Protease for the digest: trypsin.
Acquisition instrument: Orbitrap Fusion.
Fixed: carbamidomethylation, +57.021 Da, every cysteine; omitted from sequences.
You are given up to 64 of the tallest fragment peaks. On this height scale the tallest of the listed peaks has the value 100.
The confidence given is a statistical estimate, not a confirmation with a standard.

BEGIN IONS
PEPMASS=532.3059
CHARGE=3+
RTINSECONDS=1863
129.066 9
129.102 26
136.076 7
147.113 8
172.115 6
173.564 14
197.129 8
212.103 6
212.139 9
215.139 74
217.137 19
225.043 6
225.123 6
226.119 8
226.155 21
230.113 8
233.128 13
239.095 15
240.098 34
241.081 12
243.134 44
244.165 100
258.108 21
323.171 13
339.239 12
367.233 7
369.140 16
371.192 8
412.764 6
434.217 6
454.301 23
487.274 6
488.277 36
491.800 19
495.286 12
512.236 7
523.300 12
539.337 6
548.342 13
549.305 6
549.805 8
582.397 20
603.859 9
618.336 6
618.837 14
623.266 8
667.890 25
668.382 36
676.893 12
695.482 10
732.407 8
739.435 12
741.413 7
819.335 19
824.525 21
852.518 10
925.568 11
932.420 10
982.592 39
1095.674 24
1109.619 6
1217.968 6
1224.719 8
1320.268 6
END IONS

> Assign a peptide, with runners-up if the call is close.
IEQELGTEIKPIPK (99%)

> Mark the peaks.
129.102 [y1-H2O] | 147.113 [y1] | 215.139 [a2] | 225.123 [b2-H2O] | 226.155 [y2-H2O] | 230.113 [internal EQ-CO] | 240.098 [internal EQ-H2O] | 243.134 [b2] | 244.165 [y2] | 258.108 [internal EQ] | 339.239 [y3-H2O] | 371.192 [b3] | 412.764 [y7²⁺] | 454.301 [y4] | 491.800 [y9²⁺] | 539.337 [y10-H2O²⁺] | 548.342 [y10²⁺] | 582.397 [y5] | 603.859 [y11-H2O²⁺] | 667.890 [y12-H2O²⁺] | 668.382 [y12-NH3²⁺] | 676.893 [y12²⁺] | 695.482 [y6] | 732.407 [y13-H2O²⁺] | 741.413 [y13²⁺] | 824.525 [y7] | 925.568 [y8] | 982.592 [y9] | 1095.674 [y10] | 1224.719 [y11]